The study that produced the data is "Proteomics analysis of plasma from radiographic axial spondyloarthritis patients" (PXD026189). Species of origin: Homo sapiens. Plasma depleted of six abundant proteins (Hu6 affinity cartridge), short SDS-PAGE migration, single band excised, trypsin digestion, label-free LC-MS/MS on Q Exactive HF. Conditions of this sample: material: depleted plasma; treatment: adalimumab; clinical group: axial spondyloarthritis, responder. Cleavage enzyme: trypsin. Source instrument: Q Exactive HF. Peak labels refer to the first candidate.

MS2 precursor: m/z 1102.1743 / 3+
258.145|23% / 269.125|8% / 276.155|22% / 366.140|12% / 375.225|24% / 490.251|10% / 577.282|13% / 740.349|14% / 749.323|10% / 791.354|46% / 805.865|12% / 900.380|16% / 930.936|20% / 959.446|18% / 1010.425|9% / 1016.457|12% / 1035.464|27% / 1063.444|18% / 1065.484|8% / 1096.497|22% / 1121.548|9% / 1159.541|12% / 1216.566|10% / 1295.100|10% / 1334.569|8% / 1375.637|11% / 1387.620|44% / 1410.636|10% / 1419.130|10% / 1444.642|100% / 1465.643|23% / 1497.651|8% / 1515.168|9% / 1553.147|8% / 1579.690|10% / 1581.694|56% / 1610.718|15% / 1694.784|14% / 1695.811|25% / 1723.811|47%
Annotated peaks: nothing assigned
Sequence: none found
Neutral mass: 3303.501 Da